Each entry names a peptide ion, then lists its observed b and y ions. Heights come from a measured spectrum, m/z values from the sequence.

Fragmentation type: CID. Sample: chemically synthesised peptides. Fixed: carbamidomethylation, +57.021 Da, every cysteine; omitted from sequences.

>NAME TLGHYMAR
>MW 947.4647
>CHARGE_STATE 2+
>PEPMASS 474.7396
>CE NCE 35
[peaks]
* 175.119 / 0.020 (y1)
* 205.113 / 0.001 (b4(2+))
* 215.139 / 0.079 (b2)
* 246.156 / 0.022 (y2)
* 272.160 / 0.016 (b3)
* 339.163 / 0.258 (y5(2+))
* 352.165 / 0.001 (b6(2+))
* 367.674 / 1.000 (y6(2+))
* 377.197 / 0.142 (y3)
* 387.684 / 0.005 (b7(2+))
* 409.219 / 0.100 (b4)
* 424.216 / 0.183 (y7(2+))
* 540.260 / 0.401 (y4)
* 572.283 / 0.065 (b5)
* 677.319 / 0.085 (y5)
* 703.323 / 0.025 (b6)
* 734.340 / 0.716 (y6)
* 774.360 / 0.030 (b7)
* 847.424 / 0.006 (y7)

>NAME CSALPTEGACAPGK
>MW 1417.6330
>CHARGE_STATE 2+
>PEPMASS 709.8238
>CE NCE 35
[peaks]
* 204.134 / 0.002 (y2)
* 248.070 / 0.028 (b2)
* 301.187 / 0.136 (y3)
* 319.107 / 0.290 (b3)
* 330.660 / 0.001 (y7(2+))
* 372.224 / 0.025 (y4)
* 395.182 / 0.001 (y8(2+))
* 432.191 / 0.176 (b4)
* 494.232 / 0.021 (y10(2+))
* 529.244 / 0.006 (b5)
* 532.255 / 0.029 (y5)
* 550.774 / 0.012 (y11(2+))
* 586.292 / 0.005 (y12(2+))
* 603.292 / 0.013 (y6)
* 629.808 / 0.006 (y13(2+))
* 630.292 / 0.007 (b6)
* 660.313 / 0.082 (y7)
* 759.334 / 0.031 (b7)
* 789.356 / 0.018 (y8)
* 816.356 / 0.007 (b8)
* 887.393 / 0.016 (b9)
* 890.404 / 0.015 (y9)
* 987.456 / 1.000 (y10)
* 1047.423 / 0.024 (b10)
* 1100.541 / 0.081 (y11)
* 1118.460 / 0.126 (b11)
* 1171.578 / 0.030 (y12)
* 1215.513 / 0.004 (b12)
* 1258.610 / 0.001 (y13)
* 1272.535 / 0.005 (b13)

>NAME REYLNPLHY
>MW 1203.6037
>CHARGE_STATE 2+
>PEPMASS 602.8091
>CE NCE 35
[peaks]
* 182.081 / 0.003 (y1)
* 265.142 / 0.001 (y4(2+))
* 281.653 / 0.003 (b4(2+))
* 286.151 / 0.006 (b2)
* 319.140 / 0.315 (y2)
* 322.164 / 0.001 (y5(2+))
* 338.674 / 0.013 (b5(2+))
* 378.706 / 0.005 (y6(2+))
* 387.201 / 0.072 (b6(2+))
* 432.224 / 0.011 (y3)
* 443.743 / 0.020 (b7(2+))
* 449.214 / 0.013 (b3)
* 460.237 / 0.001 (y7(2+))
* 512.272 / 0.764 (b8(2+))
* 524.759 / 0.001 (y8(2+))
* 529.277 / 0.111 (y4)
* 562.298 / 0.039 (b4)
* 643.320 / 0.016 (y5)
* 676.341 / 0.398 (b5)
* 756.404 / 0.006 (y6)
* 773.394 / 0.019 (b6)
* 886.478 / 1.000 (b7)
* 919.467 / 0.007 (y7)
* 1023.537 / 0.010 (b8)
* 1048.510 / 0.008 (y8)

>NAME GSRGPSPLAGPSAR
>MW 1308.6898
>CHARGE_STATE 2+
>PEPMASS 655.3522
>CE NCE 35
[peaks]
* 246.156 / 0.034 (y2)
* 301.162 / 0.257 (b3)
* 320.164 / 0.004 (b7(2+))
* 333.188 / 0.010 (y3)
* 336.195 / 0.005 (y7(2+))
* 358.183 / 0.072 (b4)
* 384.722 / 0.059 (y8(2+))
* 412.225 / 0.018 (b9(2+))
* 428.238 / 0.020 (y9(2+))
* 430.241 / 0.106 (y4)
* 455.236 / 0.014 (b5)
* 476.764 / 0.017 (y10(2+))
* 487.262 / 0.345 (y5)
* 489.262 / 0.040 (b11(2+))
* 505.275 / 0.036 (y11(2+))
* 532.778 / 0.038 (b12(2+))
* 542.268 / 0.151 (b6)
* 558.299 / 0.284 (y6)
* 568.296 / 0.090 (b13(2+))
* 583.325 / 0.138 (y12(2+))
* 626.841 / 0.048 (y13(2+))
* 639.321 / 0.047 (b7)
* 671.383 / 0.055 (y7)
* 752.405 / 0.215 (b8)
* 768.436 / 0.542 (y8)
* 823.442 / 0.395 (b9)
* 855.468 / 0.090 (y9)
* 880.464 / 0.279 (b10)
* 952.521 / 0.412 (y10)
* 977.516 / 0.007 (b11)
* 1009.543 / 1.000 (y11)
* 1064.548 / 0.068 (b12)
* 1135.585 / 0.240 (b13)
* 1165.644 / 0.002 (y12)

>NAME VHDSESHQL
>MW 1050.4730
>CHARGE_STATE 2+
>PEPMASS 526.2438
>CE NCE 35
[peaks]
* 220.100 / 0.227 (b4(2+))
* 237.135 / 0.607 (b2)
* 260.160 / 0.050 (y2)
* 307.151 / 0.004 (y5(2+))
* 328.138 / 0.013 (b6(2+))
* 352.162 / 0.183 (b3)
* 396.667 / 0.030 (b7(2+))
* 397.219 / 0.070 (y3)
* 439.194 / 0.020 (b4)
* 460.696 / 0.637 (b8(2+))
* 476.710 / 0.697 (y8(2+))
* 484.251 / 0.176 (y4)
* 568.236 / 0.103 (b5)
* 613.294 / 0.014 (y5)
* 655.268 / 0.032 (b6)
* 700.326 / 0.265 (y6)
* 792.327 / 0.238 (b7)
* 815.353 / 1.000 (y7)
* 920.386 / 0.002 (b8)
* 952.412 / 0.005 (y8)

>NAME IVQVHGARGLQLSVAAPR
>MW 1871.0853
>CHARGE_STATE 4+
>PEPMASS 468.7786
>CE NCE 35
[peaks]
* 136.589 / 0.002 (y2(2+))
* 172.108 / 0.006 (y3(2+))
* 175.119 / 0.016 (y1)
* 207.627 / 0.054 (y4(2+))
* 213.160 / 0.053 (b2)
* 257.161 / 0.133 (y5(2+))
* 272.172 / 0.131 (y2)
* 289.176 / 0.002 (b5(2+))
* 300.677 / 0.065 (y6(2+))
* 341.218 / 0.013 (b3)
* 343.209 / 0.288 (y3)
* 344.542 / 0.037 (b10(3+))
* 353.206 / 0.006 (b7(2+))
* 357.219 / 0.015 (y7(2+))
* 387.228 / 0.108 (b11(3+))
* 389.903 / 0.002 (y11(3+))
* 413.582 / 0.010 (y12(3+))
* 414.246 / 1.000 (y4)
* 421.248 / 0.003 (y8(2+))
* 424.923 / 0.146 (b12(3+))
* 431.256 / 0.007 (b8(2+))
* 440.287 / 0.013 (b4)
* 453.933 / 0.835 (b13(3+))
* 459.767 / 0.075 (b9(2+))
* 477.790 / 0.009 (y9(2+))
* 478.276 / 0.015 (y14(3+))
* 486.956 / 0.063 (b14(3+))
* 511.299 / 0.253 (y15(3+))
* 513.314 / 0.423 (y5)
* 516.309 / 0.006 (b10(2+))
* 534.314 / 0.037 (b16(3+))
* 553.985 / 0.465 (y16(3+))
* 566.665 / 0.024 (b17(3+))
* 577.346 / 0.009 (b5)
* 580.338 / 0.441 (b11(2+))
* 584.352 / 0.007 (y11(2+))
* 587.008 / 0.293 (y17(3+))
* 600.346 / 0.102 (y6)
* 619.870 / 0.002 (y12(2+))
* 634.367 / 0.003 (b6)
* 636.880 / 0.346 (b12(2+))
* 648.381 / 0.010 (y13(2+))
* 680.396 / 0.618 (b13(2+))
* 705.404 / 0.003 (b7)
* 713.430 / 0.009 (y7)
* 729.931 / 0.183 (b14(2+))
* 765.449 / 0.056 (b15(2+))
* 766.444 / 0.006 (y15(2+))
* 849.494 / 0.001 (b17(2+))
* 861.505 / 0.001 (b8)
* 1011.595 / 0.001 (y10)
* 1031.611 / 0.004 (b10)

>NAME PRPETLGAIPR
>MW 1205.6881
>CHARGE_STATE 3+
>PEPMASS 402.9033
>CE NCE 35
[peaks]
* 136.589 / 0.003 (y2(2+))
* 175.119 / 0.030 (y1)
* 176.111 / 0.001 (b3(2+))
* 193.132 / 0.032 (y3(2+))
* 228.650 / 0.014 (y4(2+))
* 240.632 / 0.013 (b4(2+))
* 254.161 / 0.132 (b2)
* 257.161 / 0.179 (y5(2+))
* 272.172 / 0.319 (y2)
* 291.156 / 0.069 (b5(2+))
* 313.703 / 0.140 (y6(2+))
* 347.698 / 0.807 (b6(2+))
* 351.214 / 0.435 (b3)
* 364.227 / 0.011 (y7(2+))
* 376.208 / 0.309 (b7(2+))
* 385.256 / 0.258 (y3)
* 411.727 / 0.214 (b8(2+))
* 456.293 / 0.185 (y4)
* 468.269 / 0.141 (b9(2+))
* 477.274 / 0.037 (y9(2+))
* 480.257 / 0.026 (b4)
* 513.314 / 1.000 (y5)
* 516.795 / 0.006 (b10(2+))
* 555.325 / 0.031 (y10(2+))
* 581.304 / 0.285 (b5)
* 626.398 / 0.020 (y6)
* 694.388 / 0.192 (b6)
* 727.446 / 0.002 (y7)
* 751.410 / 0.035 (b7)
* 822.447 / 0.051 (b8)

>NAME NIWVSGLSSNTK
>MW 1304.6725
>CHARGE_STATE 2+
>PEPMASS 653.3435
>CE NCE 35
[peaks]
* 228.134 / 0.149 (b2)
* 248.160 / 0.022 (y2)
* 325.179 / 0.003 (y6(2+))
* 362.203 / 0.072 (y3)
* 397.206 / 0.016 (y8(2+))
* 414.214 / 0.412 (b3)
* 446.740 / 0.002 (y9(2+))
* 449.235 / 0.248 (y4)
* 513.282 / 0.356 (b4)
* 536.267 / 0.303 (y5)
* 539.780 / 0.324 (y10(2+))
* 596.322 / 0.059 (y11(2+))
* 600.314 / 0.188 (b5)
* 649.352 / 0.002 (y6)
* 657.336 / 0.003 (b6)
* 706.373 / 0.323 (y7)
* 770.420 / 0.188 (b7)
* 793.405 / 0.746 (y8)
* 857.452 / 0.152 (b8)
* 892.473 / 0.569 (y9)
* 944.484 / 0.025 (b9)
* 1058.526 / 0.027 (b10)
* 1078.553 / 1.000 (y10)
* 1159.574 / 0.047 (b11)
* 1191.637 / 0.001 (y11)

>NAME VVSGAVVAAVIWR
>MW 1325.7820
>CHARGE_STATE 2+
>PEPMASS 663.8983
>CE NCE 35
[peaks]
* 199.144 / 0.065 (b2)
* 286.176 / 0.220 (b3)
* 343.198 / 0.069 (b4)
* 358.216 / 0.065 (y6(2+))
* 361.198 / 0.700 (y2)
* 414.235 / 0.271 (b5)
* 457.285 / 0.063 (y8(2+))
* 474.282 / 0.611 (y3)
* 513.303 / 0.626 (b6)
* 521.314 / 0.056 (y10(2+))
* 564.830 / 0.176 (y11(2+))
* 573.351 / 0.746 (y4)
* 612.372 / 0.593 (b7)
* 614.364 / 0.213 (y12(2+))
* 644.388 / 1.000 (y5)
* 683.409 / 0.450 (b8)
* 715.425 / 0.732 (y6)
* 754.446 / 0.513 (b9)
* 814.493 / 0.991 (y7)
* 853.514 / 0.527 (b10)
* 913.562 / 0.522 (y8)
* 966.598 / 0.529 (b11)
* 984.599 / 0.071 (y9)
* 1041.620 / 0.158 (y10)
* 1128.652 / 0.420 (y11)
* 1152.678 / 0.231 (b12)
* 1227.721 / 0.024 (y12)